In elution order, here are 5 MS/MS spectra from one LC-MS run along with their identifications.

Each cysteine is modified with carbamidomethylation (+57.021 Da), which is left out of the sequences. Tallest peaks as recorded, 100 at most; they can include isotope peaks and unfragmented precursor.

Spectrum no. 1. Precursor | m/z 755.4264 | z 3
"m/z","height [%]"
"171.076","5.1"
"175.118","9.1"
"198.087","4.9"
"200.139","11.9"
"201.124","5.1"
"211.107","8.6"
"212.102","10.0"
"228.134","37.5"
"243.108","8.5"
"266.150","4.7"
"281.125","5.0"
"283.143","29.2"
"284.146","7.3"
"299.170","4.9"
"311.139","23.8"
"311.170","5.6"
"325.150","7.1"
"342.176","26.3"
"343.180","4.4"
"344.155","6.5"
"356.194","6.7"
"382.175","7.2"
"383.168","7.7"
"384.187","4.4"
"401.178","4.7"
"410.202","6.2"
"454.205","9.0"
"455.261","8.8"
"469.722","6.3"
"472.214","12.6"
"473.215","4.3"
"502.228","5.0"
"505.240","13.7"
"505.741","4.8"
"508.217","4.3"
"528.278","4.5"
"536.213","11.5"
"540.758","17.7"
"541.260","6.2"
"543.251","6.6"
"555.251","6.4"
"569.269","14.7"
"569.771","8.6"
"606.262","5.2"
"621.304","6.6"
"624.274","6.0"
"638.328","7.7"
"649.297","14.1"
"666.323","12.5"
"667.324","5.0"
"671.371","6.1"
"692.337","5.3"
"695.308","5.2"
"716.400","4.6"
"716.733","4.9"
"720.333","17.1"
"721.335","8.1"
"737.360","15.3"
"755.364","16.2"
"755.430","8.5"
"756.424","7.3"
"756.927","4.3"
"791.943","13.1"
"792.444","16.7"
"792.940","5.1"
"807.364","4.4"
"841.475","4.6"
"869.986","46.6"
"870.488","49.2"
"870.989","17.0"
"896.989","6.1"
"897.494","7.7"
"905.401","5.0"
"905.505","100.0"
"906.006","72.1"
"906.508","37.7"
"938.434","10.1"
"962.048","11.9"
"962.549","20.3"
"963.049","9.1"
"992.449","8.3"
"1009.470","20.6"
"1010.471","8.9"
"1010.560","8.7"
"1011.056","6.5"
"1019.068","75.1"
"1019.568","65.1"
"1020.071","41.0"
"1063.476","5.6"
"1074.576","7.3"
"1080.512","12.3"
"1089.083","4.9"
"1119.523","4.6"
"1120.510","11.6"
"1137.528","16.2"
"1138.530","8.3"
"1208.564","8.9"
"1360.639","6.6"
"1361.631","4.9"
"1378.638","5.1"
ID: VQNIAGVAVAHINGFISELRR
Probability correct: 90%
Bonds covered: 8 of 20 | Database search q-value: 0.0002
Labelled peaks: y1 at 175.118; y11^2 at 671.371; y14^2 at 791.943; y15^2 at 841.475; y16^2 at 869.986; y17^2 at 905.505; y18^2 at 962.048; y19^2 at 1019.068; b2 at 228.134; b3 at 342.176; b4 at 455.261; y17-17^2 at 896.989; y19-17^2 at 1010.560; b2-17 at 211.107; b3-17 at 325.150; a2 at 200.139; internal-NIA at 299.170; internal-QNI at 356.194; b3 isotope at 343.180; y14^2 isotope at 792.444; y14^2 2nd isotope at 792.940; y16^2 isotope at 870.488; y16^2 2nd isotope at 870.989; y17-17^2 isotope at 897.494; y17^2 isotope at 906.006; y17^2 2nd isotope at 906.508; y18^2 isotope at 962.549; y18^2 2nd isotope at 963.049; y19-17^2 isotope at 1011.056; y19^2 isotope at 1019.568; y19^2 2nd isotope at 1020.071

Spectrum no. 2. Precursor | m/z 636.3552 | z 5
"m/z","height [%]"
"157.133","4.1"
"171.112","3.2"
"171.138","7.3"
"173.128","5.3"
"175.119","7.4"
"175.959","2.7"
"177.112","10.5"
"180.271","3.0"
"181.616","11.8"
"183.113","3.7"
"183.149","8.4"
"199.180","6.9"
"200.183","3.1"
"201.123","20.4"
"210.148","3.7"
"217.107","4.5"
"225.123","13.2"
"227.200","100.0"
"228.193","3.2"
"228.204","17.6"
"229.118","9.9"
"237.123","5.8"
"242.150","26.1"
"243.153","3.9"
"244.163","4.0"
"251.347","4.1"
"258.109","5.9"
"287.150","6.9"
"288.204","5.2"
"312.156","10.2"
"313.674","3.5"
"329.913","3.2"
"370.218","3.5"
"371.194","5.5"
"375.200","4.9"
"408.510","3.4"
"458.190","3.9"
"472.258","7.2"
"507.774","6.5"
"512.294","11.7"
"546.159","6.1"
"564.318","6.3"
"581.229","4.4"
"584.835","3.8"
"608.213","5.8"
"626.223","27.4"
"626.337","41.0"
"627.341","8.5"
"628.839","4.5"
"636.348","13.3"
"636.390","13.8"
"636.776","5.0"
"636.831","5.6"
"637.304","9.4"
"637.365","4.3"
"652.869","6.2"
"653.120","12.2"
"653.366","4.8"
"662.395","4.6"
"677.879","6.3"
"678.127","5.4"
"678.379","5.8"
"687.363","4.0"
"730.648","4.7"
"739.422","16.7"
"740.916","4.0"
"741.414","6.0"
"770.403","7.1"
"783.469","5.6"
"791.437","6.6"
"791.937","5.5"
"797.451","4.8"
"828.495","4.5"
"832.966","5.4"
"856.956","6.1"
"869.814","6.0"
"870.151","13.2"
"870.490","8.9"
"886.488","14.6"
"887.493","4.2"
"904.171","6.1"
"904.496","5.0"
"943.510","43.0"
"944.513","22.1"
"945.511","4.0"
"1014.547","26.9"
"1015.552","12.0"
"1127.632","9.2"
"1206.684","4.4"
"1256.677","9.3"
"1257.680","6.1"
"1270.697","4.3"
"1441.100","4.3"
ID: IQEVTPICVLKAIKNDVEIAGFINSHIR
Probability correct: 99%
Bonds covered: 14 of 27 | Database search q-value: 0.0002
Labelled peaks: y1 at 175.119; y2 at 288.204; y4 at 512.294; y5 at 626.337; y5^2 at 313.674; y6 at 739.422; y6^2 at 370.218; y7 at 886.488; y8 at 943.510; y8^2 at 472.258; y9 at 1014.547; y9^2 at 507.774; y10 at 1127.632; y10^2 at 564.318; y11 at 1256.677; y11^2 at 628.839; y15^2 at 856.956; y23^3 at 869.814; b2 at 242.150; b3 at 371.194; b2-17 at 225.123; internal-FIN at 375.200; internal-NDVE at 458.190; b2 isotope at 243.153; y5 isotope at 627.341; y23^3 isotope at 870.151; y23^3 2nd isotope at 870.490; y7 isotope at 887.493; y8 isotope at 944.513; y8 2nd isotope at 945.511; y9 isotope at 1015.552; y11 isotope at 1257.680

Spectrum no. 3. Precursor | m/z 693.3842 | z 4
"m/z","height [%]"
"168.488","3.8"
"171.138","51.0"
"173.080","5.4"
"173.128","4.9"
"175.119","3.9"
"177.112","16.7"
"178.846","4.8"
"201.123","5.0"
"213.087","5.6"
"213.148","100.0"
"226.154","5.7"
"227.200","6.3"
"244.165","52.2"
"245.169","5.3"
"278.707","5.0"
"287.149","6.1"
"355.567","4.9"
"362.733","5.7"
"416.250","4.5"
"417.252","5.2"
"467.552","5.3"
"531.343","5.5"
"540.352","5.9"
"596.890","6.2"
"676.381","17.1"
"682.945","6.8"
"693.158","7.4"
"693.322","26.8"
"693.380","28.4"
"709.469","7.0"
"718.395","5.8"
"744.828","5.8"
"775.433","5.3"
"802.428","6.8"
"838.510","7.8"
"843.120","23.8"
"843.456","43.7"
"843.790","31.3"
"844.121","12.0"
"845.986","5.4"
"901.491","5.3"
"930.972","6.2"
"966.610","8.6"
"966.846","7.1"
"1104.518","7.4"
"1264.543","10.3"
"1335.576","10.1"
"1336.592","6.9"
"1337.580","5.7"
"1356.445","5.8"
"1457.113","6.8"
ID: GIGLRIVEKLLACDMTVVMGVRDPK
Probability correct: 90%
Bonds covered: 8 of 24 | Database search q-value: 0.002
Labelled peaks: y2 at 244.165; y7 at 802.428; y8 at 901.491; b7 at 709.469; b8 at 838.510; b9 at 966.610; b10^2 at 540.352; b11^2 at 596.890; b23^3 at 843.120; y2-18 at 226.154; b10-18^2 at 531.343; parent^4 at 693.380; y2 isotope at 245.169; b23^3 isotope at 843.456; b23^3 2nd isotope at 843.790; b23^3 3rd isotope at 844.121

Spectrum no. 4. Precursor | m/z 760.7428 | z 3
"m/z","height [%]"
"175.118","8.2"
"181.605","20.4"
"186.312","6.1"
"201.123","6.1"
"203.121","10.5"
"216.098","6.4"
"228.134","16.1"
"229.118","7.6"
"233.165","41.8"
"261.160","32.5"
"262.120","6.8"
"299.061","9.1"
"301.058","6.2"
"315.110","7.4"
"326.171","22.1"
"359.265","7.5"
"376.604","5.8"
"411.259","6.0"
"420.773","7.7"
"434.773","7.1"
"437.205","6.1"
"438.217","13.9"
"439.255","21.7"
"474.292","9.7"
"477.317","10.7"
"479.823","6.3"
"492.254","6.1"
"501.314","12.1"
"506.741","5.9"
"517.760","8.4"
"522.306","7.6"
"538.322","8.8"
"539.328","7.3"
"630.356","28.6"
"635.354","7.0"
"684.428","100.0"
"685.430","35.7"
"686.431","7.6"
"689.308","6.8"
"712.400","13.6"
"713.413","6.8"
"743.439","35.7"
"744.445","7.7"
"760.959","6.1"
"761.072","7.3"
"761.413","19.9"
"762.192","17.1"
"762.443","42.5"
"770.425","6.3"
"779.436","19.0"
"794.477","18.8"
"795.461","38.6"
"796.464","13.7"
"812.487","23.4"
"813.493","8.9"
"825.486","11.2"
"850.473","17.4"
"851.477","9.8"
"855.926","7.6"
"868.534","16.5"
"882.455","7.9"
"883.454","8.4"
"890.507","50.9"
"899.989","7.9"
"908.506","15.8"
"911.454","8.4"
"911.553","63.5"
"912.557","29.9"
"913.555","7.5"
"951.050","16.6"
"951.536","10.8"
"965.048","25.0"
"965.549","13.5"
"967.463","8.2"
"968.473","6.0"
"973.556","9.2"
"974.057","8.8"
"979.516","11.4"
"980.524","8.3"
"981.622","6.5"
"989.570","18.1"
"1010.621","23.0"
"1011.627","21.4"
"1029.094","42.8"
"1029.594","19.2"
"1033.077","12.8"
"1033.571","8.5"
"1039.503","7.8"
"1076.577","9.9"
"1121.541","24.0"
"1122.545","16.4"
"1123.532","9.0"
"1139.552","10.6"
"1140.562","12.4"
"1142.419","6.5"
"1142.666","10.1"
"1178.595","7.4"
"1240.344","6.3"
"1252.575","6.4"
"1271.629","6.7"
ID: FLFGGLSGMGATMVVQPLDLVK
Probability correct: 99%
Bonds covered: 10 of 21 | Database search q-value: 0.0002
Labelled peaks: y3 at 359.265; y4 at 474.292; y6 at 684.428; y7 at 812.487; y8 at 911.553; y9 at 1010.621; b2 at 261.160; b6 at 635.354; b10 at 967.463; b12 at 1139.552; y7-18 at 794.477; y7-17 at 795.461; b12-18 at 1121.541; b13-18 at 1252.575; a2 at 233.165; internal-GGL at 228.134; internal-FGG at 262.120; internal-PLD at 326.171; internal-PLDL at 439.255; internal-PLDLV at 538.322; y6 isotope at 685.430; y6 2nd isotope at 686.431; y7-17 isotope at 796.464; y7 isotope at 813.493; y8 isotope at 912.557; y8 2nd isotope at 913.555; b10 isotope at 968.473; y9 isotope at 1011.627; b12-18 isotope at 1122.545; b12 isotope at 1140.562

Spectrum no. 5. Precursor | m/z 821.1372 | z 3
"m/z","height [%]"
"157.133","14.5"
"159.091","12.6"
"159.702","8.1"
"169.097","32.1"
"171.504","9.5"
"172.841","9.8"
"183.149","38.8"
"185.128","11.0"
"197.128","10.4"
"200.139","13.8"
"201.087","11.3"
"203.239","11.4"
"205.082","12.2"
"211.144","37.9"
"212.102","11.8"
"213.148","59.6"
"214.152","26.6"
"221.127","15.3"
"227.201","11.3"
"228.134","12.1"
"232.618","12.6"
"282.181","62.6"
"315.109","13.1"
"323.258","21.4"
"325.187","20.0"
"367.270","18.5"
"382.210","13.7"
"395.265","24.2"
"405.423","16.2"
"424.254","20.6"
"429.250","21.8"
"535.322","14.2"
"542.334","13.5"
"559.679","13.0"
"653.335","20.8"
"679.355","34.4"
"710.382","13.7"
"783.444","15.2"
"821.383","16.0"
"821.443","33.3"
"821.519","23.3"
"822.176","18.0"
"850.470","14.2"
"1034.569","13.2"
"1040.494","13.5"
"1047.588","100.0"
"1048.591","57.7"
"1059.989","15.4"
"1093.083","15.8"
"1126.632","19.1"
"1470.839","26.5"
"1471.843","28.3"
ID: IPALFSAYKPLNVPIAIFVMEK
Probability correct: 90%
Bonds covered: 8 of 21 | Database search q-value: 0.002
Labelled peaks: y5 at 653.335; y9 at 1047.588; y13 at 1470.839; y21^3 at 783.444; b2 at 211.144; b3 at 282.181; b4 at 395.265; b5 at 542.334; a2 at 183.149; a4 at 367.270; internal-PLN at 325.187; internal-PLNV at 424.254; internal-PALF at 429.250; y9 isotope at 1048.591; y13 isotope at 1471.843

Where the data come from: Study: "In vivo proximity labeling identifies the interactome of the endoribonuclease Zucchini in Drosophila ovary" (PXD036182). Origin (species): Drosophila melanogaster. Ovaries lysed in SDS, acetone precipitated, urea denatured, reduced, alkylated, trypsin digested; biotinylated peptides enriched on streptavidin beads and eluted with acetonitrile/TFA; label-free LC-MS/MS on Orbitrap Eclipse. Sample details: material: ovary; extract: streptavidin-enriched biotinylated peptides. The protease used was trypsin. Instrument: Orbitrap Eclipse, HCD.